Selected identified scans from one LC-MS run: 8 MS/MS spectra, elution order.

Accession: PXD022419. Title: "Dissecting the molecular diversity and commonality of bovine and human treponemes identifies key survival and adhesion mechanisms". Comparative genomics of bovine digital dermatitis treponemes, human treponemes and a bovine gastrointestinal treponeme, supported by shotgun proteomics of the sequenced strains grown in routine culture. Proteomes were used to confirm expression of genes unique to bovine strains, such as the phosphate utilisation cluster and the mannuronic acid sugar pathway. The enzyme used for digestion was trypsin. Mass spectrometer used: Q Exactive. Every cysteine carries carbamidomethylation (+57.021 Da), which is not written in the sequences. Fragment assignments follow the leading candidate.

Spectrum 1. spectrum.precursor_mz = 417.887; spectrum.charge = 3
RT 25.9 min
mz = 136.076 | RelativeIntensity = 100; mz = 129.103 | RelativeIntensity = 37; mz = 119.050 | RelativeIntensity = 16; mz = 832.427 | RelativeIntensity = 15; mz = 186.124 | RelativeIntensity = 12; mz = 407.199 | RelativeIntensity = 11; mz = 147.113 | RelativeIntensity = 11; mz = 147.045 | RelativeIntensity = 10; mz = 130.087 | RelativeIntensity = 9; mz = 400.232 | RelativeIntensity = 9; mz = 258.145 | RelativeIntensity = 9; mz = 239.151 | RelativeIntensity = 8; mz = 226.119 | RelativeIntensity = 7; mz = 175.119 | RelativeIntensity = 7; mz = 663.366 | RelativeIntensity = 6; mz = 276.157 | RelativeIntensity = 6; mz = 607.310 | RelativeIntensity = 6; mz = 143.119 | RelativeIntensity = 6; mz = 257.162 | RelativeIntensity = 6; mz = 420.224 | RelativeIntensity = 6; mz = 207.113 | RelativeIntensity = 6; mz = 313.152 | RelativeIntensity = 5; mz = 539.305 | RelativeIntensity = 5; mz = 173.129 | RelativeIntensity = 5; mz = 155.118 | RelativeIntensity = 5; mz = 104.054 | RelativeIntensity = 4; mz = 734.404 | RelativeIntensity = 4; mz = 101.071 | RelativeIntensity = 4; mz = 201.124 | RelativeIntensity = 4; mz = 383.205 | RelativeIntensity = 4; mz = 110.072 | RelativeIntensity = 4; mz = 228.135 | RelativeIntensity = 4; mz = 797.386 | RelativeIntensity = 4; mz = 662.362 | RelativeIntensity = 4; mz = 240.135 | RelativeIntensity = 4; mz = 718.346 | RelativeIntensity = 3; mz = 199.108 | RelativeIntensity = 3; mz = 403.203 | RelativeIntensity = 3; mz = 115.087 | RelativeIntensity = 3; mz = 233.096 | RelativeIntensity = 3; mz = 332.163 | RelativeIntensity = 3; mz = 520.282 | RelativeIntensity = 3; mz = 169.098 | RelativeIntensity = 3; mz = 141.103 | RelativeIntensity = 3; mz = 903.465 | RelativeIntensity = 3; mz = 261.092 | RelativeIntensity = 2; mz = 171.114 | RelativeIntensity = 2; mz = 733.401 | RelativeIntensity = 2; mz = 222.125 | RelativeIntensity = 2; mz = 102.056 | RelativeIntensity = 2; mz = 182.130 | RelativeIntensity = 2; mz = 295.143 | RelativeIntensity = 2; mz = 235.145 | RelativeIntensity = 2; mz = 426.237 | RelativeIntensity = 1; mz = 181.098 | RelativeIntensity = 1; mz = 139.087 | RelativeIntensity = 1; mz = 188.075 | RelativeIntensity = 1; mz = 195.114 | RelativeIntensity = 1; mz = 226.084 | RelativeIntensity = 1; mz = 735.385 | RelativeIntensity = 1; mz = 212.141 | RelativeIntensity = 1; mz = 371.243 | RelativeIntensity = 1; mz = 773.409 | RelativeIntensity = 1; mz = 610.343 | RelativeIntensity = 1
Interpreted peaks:
y1 +K	147.113
y2 +E	276.157
y3 +M	407.199
y4 +I	520.282
y5 +S	607.310
y7 +PQ	832.427
y8 +A	903.465
b4	420.224
y1-H2O	129.103
y1-NH3	130.087
y2-H2O	258.145
y6-NH3	718.346
b3-NH3	332.163
b4-NH3	403.203
internal AP-CO	141.103
internal AP	169.098
internal SI-CO	173.129
internal GK	186.124
internal SI	201.124
internal PQ	226.119
internal ME-CO	233.096
internal GKA	257.162
internal ME	261.092
internal PQS-H2O	295.143
internal PQS	313.152
internal PQSI	426.237
Imm-Q	101.071
Imm-E	102.056
Imm-M	104.054
Imm-Y	136.076
Candidates, best first:
#1 YGKAPQSIMEK	0.99
Modifications: none
Residues whose order the peaks leave open: Y1-K3, P5-Q6

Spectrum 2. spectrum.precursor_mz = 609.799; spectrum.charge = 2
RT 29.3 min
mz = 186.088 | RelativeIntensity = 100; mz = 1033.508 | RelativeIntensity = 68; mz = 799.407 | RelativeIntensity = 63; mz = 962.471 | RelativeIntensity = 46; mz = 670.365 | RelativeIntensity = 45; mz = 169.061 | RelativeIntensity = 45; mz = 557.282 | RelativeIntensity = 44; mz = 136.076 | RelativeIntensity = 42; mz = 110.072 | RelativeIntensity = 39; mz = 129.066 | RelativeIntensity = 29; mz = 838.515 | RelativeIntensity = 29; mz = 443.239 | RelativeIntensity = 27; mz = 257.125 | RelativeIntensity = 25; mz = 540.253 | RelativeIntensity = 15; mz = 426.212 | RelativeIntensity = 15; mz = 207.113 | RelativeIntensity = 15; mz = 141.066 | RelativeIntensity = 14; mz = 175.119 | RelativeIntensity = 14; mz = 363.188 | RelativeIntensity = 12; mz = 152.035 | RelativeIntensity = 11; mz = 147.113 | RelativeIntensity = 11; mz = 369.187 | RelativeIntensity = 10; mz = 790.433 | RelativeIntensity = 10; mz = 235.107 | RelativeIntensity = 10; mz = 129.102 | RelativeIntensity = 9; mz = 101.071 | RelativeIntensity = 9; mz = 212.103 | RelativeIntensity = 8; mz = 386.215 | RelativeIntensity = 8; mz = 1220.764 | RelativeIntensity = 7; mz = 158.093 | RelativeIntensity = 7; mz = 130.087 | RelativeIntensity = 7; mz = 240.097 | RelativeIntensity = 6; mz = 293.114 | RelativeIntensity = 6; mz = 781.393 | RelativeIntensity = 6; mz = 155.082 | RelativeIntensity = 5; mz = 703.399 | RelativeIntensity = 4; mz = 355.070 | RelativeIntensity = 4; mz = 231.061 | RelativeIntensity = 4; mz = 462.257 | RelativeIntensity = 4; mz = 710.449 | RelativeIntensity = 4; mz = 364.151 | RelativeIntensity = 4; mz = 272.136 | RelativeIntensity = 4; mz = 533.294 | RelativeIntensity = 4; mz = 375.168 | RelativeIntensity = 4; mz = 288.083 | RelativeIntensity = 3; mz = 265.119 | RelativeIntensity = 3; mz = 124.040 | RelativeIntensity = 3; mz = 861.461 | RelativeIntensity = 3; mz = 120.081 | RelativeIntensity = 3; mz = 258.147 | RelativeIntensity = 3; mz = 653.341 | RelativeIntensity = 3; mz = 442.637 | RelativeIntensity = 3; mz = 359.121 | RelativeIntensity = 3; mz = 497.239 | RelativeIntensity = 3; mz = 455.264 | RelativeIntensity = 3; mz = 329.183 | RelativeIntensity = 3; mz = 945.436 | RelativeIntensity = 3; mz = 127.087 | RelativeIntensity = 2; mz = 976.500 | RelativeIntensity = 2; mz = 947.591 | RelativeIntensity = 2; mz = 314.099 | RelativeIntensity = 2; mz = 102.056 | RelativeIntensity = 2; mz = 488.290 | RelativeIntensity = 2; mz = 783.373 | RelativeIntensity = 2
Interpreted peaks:
y1 +R	175.119
y3 +PN	386.215
y4 +G	443.239
y5 +N	557.282
y6 +L	670.365
y7 +E	799.407
y8 +Y	962.471
y9 +A	1033.508
b2 +GQ	186.088
b3 +A	257.125
y2-NH3	272.136
y3-NH3	369.187
y4-NH3	426.212
y5-NH3	540.253
y6-NH3	653.341
y7-H2O	781.393
y8-NH3	945.436
b2-NH3	169.061
b3-NH3	240.097
a2	158.093
internal GP-CO	127.087
internal GP	155.082
internal AY-CO	207.113
internal PN	212.103
internal AY	235.107
internal YE-CO	265.119
internal YE	293.114
internal AYE	364.151
Imm-Q	101.071
Imm-E	102.056
Imm-Y	136.076
Candidates, best first:
#1 GQAYELNGPNR	0.99
Modifications: none
Residues whose order the peaks leave open: G1-Q2, P9-N10
Likely also present: AGDDASGLAVSEK [z=2] - b2 129.066, y1 147.113, b4 359.121, y3 363.188, y4 462.257, y5 533.294, y7 703.399, y8 790.433, y10 976.500

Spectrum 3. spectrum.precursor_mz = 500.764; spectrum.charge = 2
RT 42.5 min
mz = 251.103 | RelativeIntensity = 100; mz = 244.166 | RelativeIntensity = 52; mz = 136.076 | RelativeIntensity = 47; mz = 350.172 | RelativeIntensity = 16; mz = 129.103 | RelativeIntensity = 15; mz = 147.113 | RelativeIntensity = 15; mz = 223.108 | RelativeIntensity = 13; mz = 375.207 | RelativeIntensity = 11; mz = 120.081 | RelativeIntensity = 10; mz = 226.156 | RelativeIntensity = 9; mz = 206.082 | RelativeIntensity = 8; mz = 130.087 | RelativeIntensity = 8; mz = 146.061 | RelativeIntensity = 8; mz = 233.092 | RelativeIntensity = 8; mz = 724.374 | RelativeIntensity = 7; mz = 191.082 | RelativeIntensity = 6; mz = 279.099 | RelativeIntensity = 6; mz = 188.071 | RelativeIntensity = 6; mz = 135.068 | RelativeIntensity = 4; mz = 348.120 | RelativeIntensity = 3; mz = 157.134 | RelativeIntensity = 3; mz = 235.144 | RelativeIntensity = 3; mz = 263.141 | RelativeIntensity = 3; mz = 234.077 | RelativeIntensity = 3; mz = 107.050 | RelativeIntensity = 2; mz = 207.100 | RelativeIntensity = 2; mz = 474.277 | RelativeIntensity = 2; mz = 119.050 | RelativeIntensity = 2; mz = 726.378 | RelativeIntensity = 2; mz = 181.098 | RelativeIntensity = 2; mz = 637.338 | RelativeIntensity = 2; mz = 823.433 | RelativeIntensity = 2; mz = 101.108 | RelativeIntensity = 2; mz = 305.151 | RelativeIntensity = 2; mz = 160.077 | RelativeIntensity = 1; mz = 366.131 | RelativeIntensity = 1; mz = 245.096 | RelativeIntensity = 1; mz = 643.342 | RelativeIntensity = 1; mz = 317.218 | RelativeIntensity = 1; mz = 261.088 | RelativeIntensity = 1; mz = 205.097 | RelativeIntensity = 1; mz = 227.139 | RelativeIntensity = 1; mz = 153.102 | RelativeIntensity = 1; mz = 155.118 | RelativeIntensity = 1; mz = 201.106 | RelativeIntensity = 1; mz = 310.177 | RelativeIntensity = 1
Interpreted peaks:
y1 +K	147.113
y3 +GL	317.218
y5 +YY	643.342
y1-H2O	129.103
y1-NH3	130.087
y6-CH4SO	726.378
y7-CH4SO	823.433
Imm-K	101.108
Imm-Y	136.076
Candidates, best first:
#1 LPM[Oxidation]YYGLK	0.90
Modifications: oxidation on M3
Residues whose order the peaks leave open: L1-M3, G6-L7
Likely also present: DYSYVMPK [z=2] - y2 244.166, b2 279.099, b3 366.131, y3 375.207, y4 474.277, y5 637.338, y6 724.374

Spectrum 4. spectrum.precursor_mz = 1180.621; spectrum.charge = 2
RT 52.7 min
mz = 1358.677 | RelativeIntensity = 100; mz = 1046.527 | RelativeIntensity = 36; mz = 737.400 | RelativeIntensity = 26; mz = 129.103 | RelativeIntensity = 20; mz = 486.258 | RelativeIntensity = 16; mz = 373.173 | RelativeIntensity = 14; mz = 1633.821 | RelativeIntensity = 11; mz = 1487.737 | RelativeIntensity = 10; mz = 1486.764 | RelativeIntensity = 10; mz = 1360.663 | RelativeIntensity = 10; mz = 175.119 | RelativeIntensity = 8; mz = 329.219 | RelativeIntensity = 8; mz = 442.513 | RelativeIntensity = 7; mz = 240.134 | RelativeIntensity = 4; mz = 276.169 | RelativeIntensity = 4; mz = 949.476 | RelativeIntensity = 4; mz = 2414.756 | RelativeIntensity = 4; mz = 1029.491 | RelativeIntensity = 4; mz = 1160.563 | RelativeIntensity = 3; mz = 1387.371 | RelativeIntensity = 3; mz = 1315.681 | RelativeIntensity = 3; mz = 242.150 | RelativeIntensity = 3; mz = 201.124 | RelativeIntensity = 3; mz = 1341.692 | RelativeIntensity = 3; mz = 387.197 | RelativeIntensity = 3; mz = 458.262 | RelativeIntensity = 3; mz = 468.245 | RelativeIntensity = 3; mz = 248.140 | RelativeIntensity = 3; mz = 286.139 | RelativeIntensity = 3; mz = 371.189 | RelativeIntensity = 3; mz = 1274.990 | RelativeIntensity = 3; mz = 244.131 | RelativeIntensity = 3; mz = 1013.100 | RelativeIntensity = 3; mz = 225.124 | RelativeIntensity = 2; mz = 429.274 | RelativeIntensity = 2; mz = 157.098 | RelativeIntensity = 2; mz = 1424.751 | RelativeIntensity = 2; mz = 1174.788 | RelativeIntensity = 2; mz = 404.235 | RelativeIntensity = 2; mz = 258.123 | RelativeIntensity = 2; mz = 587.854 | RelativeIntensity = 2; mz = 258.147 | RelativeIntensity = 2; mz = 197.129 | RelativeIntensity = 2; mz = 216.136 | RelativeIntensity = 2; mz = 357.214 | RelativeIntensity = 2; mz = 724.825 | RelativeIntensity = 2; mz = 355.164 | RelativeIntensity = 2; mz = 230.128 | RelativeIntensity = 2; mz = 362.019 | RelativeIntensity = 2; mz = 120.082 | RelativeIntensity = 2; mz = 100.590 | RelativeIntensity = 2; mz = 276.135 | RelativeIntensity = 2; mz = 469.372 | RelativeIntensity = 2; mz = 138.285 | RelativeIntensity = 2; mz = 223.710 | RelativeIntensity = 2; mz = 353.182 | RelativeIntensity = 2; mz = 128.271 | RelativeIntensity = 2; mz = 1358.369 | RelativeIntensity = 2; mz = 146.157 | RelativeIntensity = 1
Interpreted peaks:
y1 +R	175.119
y6	737.400
y8 +PD	949.476
y9 +P	1046.527
y10 +N	1160.563
y12 +PT	1358.677
y13 +K	1486.764
y14 +F	1633.821
b2 +IS	201.124
b3 +G	258.147
b4 +V	357.214
b5 +E	486.258
y9-NH3	1029.491
b3-H2O	240.134
b5-H2O	468.245
a4	329.219
a5	458.262
internal GV-CO	129.103
internal GV	157.098
internal IQ	242.150
internal SGV	244.131
internal QF-CO	248.140
internal QF	276.135
internal FK	276.169
internal GVE	286.139
internal SGVE	373.173
Imm-F	120.082
Candidates, best first:
#1 ISGVEIQFKPTNPPDYNATLR	0.99
Modifications: none
Residues whose order the peaks leave open: I1-S2, I6-Q7, P10-T11, P14-D15, Y16-L20

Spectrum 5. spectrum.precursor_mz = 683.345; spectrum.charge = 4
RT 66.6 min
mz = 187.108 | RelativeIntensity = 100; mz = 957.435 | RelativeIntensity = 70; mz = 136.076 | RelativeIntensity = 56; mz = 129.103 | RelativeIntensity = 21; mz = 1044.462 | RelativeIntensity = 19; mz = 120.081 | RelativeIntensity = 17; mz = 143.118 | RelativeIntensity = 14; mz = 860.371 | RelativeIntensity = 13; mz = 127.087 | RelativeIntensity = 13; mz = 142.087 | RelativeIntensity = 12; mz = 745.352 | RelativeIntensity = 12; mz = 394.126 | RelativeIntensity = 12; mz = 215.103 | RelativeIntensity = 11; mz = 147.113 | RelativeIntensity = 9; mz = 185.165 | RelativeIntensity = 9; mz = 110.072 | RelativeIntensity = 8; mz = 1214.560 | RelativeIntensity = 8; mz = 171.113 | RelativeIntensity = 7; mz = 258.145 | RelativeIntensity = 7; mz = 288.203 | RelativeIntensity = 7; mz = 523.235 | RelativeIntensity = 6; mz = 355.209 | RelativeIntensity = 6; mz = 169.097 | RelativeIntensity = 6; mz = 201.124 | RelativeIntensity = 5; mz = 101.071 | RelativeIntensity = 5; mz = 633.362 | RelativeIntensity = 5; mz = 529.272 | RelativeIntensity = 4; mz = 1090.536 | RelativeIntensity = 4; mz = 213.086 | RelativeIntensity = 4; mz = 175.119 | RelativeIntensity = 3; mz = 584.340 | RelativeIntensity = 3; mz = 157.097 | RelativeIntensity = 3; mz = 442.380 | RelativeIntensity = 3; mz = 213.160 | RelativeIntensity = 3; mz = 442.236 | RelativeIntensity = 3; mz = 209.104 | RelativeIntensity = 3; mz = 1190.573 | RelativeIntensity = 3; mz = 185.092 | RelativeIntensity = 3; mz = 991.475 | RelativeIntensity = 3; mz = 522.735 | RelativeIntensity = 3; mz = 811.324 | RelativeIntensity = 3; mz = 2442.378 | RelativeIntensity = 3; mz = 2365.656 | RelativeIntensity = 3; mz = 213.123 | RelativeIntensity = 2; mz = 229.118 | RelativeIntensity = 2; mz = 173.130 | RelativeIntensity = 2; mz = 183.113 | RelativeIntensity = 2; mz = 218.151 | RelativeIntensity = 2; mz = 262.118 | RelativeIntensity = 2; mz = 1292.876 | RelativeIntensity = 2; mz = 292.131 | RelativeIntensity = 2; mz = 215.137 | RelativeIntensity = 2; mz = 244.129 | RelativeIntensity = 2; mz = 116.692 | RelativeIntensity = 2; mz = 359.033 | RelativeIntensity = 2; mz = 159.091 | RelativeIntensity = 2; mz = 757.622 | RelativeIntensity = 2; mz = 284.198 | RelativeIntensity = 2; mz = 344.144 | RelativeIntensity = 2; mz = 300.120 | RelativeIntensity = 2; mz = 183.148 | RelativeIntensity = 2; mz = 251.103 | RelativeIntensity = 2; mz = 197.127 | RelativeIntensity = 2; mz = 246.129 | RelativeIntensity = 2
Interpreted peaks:
y1 +K	147.113
y2 +A	218.151
y3 +H	355.209
y4 +S	442.236
y5 +S	529.272
y7 +SE	745.352
y8 +D	860.371
y9 +P	957.435
y10 +S	1044.462
y10++	522.735
y12 +GI	1214.560
b2 +DV	215.103
y1-H2O	129.103
y2-NH3	201.124
a2	187.108
internal AV-CO	143.118
internal SP-CO	157.097
internal AV	171.113
internal SP	185.092
internal VI-CO	185.165
internal HA	209.104
internal PD	213.086
internal VI	213.160
internal DI	229.118
internal DK	244.129
internal GIS	258.145
internal IGI	284.198
internal SPD	300.120
internal DDI	344.144
internal YDD	394.126
Imm-H	110.072
Imm-Y	136.076
Candidates, best first:
#1 DVYDDILDKGAVVIGISPDSESSHAK	0.90
Modifications: none
Residues whose order the peaks leave open: D1-V2, Y3-I14, G15-I16, S20-E21

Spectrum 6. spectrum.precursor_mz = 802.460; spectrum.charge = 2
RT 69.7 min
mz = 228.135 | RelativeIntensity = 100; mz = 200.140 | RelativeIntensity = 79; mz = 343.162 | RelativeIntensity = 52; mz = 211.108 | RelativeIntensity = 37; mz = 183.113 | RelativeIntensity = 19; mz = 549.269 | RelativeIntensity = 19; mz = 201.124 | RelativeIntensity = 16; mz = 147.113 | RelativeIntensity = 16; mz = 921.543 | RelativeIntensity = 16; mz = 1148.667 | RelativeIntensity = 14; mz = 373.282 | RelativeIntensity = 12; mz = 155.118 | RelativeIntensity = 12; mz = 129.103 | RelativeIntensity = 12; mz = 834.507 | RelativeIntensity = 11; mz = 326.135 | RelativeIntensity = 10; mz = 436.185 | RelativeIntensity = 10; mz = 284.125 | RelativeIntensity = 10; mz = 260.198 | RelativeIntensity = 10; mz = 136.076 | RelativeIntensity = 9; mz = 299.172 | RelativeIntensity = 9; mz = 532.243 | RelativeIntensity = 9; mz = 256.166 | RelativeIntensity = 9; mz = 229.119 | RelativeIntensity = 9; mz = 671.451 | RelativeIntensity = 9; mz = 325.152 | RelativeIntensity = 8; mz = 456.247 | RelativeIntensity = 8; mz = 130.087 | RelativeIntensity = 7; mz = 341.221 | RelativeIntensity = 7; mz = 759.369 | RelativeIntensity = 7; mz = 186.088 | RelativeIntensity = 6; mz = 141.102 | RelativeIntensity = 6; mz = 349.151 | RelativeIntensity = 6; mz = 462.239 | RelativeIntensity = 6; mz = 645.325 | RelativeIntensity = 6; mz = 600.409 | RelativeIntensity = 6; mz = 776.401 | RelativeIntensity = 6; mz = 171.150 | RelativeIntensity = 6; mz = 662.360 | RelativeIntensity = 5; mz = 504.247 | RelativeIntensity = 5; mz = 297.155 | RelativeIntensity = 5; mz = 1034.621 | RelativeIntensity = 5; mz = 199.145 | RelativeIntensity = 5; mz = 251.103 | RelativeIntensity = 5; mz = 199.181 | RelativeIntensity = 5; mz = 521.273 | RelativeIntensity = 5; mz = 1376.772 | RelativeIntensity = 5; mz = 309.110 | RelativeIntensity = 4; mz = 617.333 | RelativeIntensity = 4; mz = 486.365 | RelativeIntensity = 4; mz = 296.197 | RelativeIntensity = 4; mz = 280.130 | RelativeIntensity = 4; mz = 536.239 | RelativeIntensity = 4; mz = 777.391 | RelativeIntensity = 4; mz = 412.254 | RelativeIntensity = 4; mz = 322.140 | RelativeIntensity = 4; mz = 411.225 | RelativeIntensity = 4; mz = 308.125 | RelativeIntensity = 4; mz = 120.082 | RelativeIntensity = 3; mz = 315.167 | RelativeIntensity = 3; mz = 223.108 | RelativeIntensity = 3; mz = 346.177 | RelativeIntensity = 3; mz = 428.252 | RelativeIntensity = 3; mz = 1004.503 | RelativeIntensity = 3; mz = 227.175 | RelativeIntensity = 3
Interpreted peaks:
y1 +K	147.113
y2 +I	260.198
y3 +I	373.282
y4 +I	486.365
y5 +N	600.409
y6 +A	671.451
y7 +Y	834.507
y8 +S	921.543
y9 +L	1034.621
y10 +N	1148.667
y12 +DI	1376.772
b2 +NL	228.135
b3 +D	343.162
b4 +I	456.247
b9	1004.503
y1-H2O	129.103
y1-NH3	130.087
b2-NH3	211.108
b3-H2O	325.152
b3-NH3	326.135
a2	200.140
a3	315.167
a4	428.252
internal LS-H2O	183.113
internal AN	186.088
internal II-CO	199.181
internal LS	201.124
internal SY-CO	223.108
internal II	227.175
internal LD	229.119
internal SY	251.103
internal ANI	299.172
internal SYA	322.140
internal INL	341.221
internal YAN	349.151
internal ANII	412.254
internal SYAN	436.185
internal YANI	462.239
Imm-Y	136.076
Candidates, best first:
#1 NLDINLSYANIIIK	0.99
Modifications: none
Residues whose order the peaks leave open: N1-L2

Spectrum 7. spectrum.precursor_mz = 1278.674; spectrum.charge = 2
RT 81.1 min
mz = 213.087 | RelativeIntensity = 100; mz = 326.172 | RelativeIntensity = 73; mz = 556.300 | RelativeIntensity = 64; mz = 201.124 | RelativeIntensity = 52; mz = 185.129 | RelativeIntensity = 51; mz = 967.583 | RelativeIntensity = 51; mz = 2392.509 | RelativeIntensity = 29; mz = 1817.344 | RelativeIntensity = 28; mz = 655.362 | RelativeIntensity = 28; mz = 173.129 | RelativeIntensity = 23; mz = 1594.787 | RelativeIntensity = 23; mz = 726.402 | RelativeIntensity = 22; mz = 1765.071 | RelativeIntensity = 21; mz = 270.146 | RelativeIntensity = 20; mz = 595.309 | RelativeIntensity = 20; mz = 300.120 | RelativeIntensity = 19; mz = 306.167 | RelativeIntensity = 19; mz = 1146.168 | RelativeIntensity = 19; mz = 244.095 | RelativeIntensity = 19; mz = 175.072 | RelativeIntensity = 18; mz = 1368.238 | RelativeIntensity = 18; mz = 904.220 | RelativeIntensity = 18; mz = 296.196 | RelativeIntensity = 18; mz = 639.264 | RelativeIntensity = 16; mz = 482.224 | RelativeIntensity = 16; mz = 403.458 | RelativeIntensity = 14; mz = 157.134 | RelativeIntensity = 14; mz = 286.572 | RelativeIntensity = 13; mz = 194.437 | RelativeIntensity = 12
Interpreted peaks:
y3 +SSL	306.167
b2 +AL	185.129
b5 +LEE	556.300
b6 +V	655.362
b7 +A	726.402
b9 +KI	967.583
y2-H2O	201.124
b15-H2O	1594.787
a2	157.134
internal SPD	300.120
internal PDL	326.172
Candidates, best first:
#1 ALLEEVAKIEGENESPDLISLSSL	0.90
Modifications: none
Residues whose order the peaks leave open: A1-L2, L3-E5, K8-I9, E10-L21, S22-L24

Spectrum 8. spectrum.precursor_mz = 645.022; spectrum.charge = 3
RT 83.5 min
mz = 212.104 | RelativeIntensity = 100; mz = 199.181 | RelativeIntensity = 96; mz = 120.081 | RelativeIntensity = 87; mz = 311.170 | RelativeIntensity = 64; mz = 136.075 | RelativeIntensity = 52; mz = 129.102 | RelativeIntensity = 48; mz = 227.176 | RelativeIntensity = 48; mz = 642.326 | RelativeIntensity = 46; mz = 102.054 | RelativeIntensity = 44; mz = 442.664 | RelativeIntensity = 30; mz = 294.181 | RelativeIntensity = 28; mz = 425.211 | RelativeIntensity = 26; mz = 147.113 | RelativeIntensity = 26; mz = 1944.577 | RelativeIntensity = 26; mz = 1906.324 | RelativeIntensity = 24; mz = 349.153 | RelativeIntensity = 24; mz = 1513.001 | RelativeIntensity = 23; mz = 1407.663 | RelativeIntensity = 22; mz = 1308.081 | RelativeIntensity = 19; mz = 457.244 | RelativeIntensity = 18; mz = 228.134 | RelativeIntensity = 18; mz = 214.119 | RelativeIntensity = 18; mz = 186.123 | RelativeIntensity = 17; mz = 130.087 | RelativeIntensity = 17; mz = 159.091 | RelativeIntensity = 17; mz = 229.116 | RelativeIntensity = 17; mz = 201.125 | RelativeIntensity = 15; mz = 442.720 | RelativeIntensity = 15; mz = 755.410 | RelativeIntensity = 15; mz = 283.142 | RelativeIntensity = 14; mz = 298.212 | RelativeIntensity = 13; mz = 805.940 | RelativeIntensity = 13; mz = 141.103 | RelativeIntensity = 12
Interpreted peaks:
y1 +K	147.113
y2 +F	294.181
y3 +Y	457.244
y5 +NA	642.326
y6 +L	755.410
b2 +II	227.176
b3 +A	298.212
y1-H2O	129.102
y1-NH3	130.087
a2	199.181
internal NV-CO	186.123
internal PN	212.104
internal NV	214.119
internal LN	228.134
internal APN	283.142
internal PNV	311.170
internal NAY	349.153
internal PNVN	425.211
Imm-E	102.054
Imm-F	120.081
Imm-Y	136.075
Candidates, best first:
#1 IIAPNVNVEDLLNAYFK	0.90
Modifications: none
Residues whose order the peaks leave open: P4-L11, N13-A14